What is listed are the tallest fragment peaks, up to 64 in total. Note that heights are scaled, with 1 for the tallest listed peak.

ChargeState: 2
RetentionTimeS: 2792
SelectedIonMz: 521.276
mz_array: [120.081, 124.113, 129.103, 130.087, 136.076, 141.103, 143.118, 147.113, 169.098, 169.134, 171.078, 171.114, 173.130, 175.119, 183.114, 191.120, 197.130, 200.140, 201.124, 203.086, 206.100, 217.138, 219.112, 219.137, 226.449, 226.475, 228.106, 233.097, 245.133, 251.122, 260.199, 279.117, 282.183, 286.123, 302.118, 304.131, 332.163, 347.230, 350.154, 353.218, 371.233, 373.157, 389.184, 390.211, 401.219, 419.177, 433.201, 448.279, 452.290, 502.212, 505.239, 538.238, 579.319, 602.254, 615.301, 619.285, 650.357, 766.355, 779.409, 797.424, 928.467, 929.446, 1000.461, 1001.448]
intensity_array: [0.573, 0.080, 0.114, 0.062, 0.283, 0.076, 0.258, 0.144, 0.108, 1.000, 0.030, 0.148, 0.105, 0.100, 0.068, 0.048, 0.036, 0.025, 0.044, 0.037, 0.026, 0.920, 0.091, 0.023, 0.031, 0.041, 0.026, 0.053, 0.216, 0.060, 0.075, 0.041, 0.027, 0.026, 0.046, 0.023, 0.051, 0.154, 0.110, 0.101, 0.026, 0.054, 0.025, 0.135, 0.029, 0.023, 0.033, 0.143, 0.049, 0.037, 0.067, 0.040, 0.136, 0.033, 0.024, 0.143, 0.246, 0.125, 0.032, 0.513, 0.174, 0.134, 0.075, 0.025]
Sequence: IMFAMTSIK 0.99
Modifications: none
Elemental formula: C47H80N10O12S2
Bond coverage: 8 of 8
Order not shown by the fragments: none
Ion assignments: 120.08 [imm(F)] | 129.10 [y1-H2O+] | 130.09 [y1-NH3+] | 147.11 [y1+] | 173.13 [SI-CO internal] | 183.11 [SI-H2O internal] | 191.12 [FA-CO internal] | 201.12 [SI internal] | 203.09 [AM internal] | 217.14 [a2+] | 219.11 [FA internal] | 233.10 [MT internal] | 245.13 [b2+] | 251.12 [MF-CO internal] | 260.20 [y2+] | 279.12 [MF internal] | 286.12 [AMT-H2O internal] | 304.13 [AMT internal] | 347.23 [y3+] | 350.15 [MFA internal] | 390.21 [y7-H2O++] | 448.28 [y4+] | 579.32 [y5+] | 650.36 [y6+] | 779.41 [y7-H2O+] | 797.42 [y7+] | 928.47 [y8+]

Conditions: Proteolysis: trypsin. The peptide ions were fragmented by HCD.